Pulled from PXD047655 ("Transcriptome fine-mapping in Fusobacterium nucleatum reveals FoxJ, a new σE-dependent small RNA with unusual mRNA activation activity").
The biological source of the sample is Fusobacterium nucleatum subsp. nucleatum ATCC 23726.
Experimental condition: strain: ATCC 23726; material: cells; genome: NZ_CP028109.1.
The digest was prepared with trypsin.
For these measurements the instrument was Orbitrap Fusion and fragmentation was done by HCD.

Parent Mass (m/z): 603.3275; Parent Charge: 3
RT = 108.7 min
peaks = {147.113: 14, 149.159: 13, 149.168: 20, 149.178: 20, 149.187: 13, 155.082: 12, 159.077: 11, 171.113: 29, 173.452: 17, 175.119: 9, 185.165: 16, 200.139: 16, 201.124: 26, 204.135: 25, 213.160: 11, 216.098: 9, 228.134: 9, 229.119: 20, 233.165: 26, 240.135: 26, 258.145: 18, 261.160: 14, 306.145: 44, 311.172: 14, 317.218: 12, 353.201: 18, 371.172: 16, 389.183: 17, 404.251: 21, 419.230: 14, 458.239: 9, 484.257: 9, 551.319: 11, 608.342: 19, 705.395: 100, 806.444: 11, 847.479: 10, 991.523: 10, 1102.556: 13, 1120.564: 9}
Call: GISAFIVEANTPGFSIGK
Est. probability: 0.99
Precursor mass error: +5.0 ppm; Matched intensity: 79%; Bonds covered: 12 of 17; From protein: Acyl-CoA dehydrogenase, C-terminal domain protein (bcd2, D5RDU9); Position in protein: 182-199; Measured neutral mass: 1806.961 Da
Annotation:
y1 147.113
y2 204.135
y3 317.218
y4 404.251
y5 551.319
y6 608.342
y7 705.395
y7(2+) 353.201
y8 806.444
y10 991.523
y11 1120.564
b2 171.113
b3 258.145
y11-H2O 1102.556
b3-H2O 240.135
b4-H2O 311.172
b5-H2O 458.239
PG internal 155.082
SA internal 159.077
IV-CO internal 185.165
IS internal 201.124
IV internal 213.160
NT internal 216.098
VE internal 229.119
FI-CO internal 233.165
FI internal 261.160
SAF internal 306.145
PGFS internal 389.183
ISAF internal 419.230